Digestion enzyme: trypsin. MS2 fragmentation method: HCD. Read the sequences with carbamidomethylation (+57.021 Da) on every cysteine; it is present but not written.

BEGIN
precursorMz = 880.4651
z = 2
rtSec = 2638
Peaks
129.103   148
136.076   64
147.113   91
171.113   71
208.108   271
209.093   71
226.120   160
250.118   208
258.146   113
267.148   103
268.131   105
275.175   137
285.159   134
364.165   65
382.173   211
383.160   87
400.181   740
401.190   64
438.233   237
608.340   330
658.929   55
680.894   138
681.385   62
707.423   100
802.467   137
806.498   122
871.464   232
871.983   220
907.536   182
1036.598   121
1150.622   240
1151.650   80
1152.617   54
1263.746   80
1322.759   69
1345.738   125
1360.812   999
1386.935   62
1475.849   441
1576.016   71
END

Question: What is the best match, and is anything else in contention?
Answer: [Acetyl]-NKDPLNETVVGLYQK
Probability correct: 99%
Other contenders: nothing close

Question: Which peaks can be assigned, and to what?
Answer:
y1	147.113
y2	275.175
y3	438.233
y5	608.340
y6	707.423
y7	806.498
y8	907.536
y10	1150.622
y12++	680.894
b2	285.159
b3	400.181
b10	1152.617
y1-H2O	129.103
y2-NH3	258.146
b2-H2O	267.148
b2-NH3	268.131
b3-H2O	382.173
b3-NH3	383.160
p-H2O++	871.464
internal GL	171.113
Imm-Y	136.076

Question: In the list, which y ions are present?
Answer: y1, y2, y3, y5, y6, y7, y8, y10 and y12.

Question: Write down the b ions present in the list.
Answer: b2, b3 and b10.

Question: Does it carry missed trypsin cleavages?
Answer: Missed cleavages: 1; C-terminal to K2.

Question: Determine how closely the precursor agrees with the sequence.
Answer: Calculated m/z 880.4649 implies an error of +0.2 ppm.